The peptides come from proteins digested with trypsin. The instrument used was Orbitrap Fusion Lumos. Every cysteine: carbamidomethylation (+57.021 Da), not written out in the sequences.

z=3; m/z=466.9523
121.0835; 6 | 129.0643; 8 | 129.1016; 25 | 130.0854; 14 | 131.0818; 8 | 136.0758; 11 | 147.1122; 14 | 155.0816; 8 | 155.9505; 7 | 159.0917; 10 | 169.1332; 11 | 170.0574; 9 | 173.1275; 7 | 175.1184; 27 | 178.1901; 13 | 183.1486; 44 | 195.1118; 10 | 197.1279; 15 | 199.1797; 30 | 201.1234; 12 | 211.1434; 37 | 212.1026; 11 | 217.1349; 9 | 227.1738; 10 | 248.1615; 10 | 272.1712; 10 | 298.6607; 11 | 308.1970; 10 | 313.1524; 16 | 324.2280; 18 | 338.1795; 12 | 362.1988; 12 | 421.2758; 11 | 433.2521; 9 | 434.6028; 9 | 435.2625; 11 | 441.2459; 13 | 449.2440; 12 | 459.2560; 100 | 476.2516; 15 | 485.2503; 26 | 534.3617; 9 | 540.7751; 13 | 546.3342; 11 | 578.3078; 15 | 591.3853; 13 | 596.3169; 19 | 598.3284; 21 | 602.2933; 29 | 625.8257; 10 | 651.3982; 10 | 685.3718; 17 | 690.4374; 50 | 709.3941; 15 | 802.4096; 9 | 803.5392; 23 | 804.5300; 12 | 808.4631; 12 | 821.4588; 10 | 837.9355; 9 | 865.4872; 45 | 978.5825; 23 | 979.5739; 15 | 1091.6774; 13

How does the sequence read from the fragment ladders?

Precursor m/z 466.9523, charge 3+, neutral mass 1397.835 Da.

y series (read from the C-terminus; start 19.018, water plus a proton):
y1 147.1122: +128.0944 = K
y2 248.1615: +101.0493 = T
y3 362.1988: +114.0373 = N
y4 459.2560: +97.0572 = P
y5 596.3169: +137.0609 = H
y6 709.3941: +113.0772 = L/I
y7 808.4631: +99.0690 = V
y8 865.4872: +57.0241 = G
y9 978.5825: +113.0953 = L/I
y10 1091.6774: +113.0949 = L/I
Subtract the last y ion from the whole peptide (MH+): 307.16 = an open gap

Take a proton (1.007) as the start and read the b series from the N-terminus:
b2 195.1118: +194.1045 = perhaps P + P
b3 308.1970: +113.0852 = L/I
b4 421.2758: +113.0788 = L/I
b5 534.3617: +113.0859 = L/I
b6 591.3853: +57.0236 = G
b8 803.5392: +212.1539 = a gap that fits L/I + V (order open)

That gives [194.1045 Da]LLLGVLHPNTK; these steps do not settle the rest. L stands for leucine or isoleucine, which have the same mass.

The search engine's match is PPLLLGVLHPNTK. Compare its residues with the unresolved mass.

194.1045: PP, 194.106 by calculation
The whole peptide comes to 1397.839 Da, against 1397.835 measured.

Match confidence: firm
Labelled peaks: 459.26 -> y4 | 865.49 -> y8 | 129.10 -> y1-H2O | 978.58 -> y9 | 803.54 -> b8 | 596.32 -> y5 | 324.23 -> int PLL | 313.15 -> int PNT | 578.31 -> y5-H2O | 709.39 -> y6 | 130.09 -> y1-NH3 | 147.11 -> y1 | 1091.68 -> y10 | 441.25 -> y4-H2O | 591.39 -> b6 | 362.20 -> y3 | 808.46 -> y7 | 421.28 -> b4 | 546.33 -> y10 2+ | 298.66 -> y5 2+ | 308.20 -> b3 | 195.11 -> b2 | 651.40 -> y12 2+ | 248.16 -> y2 | 434.60 -> y12 3+ | 534.36 -> b5 | 433.25 -> y8 2+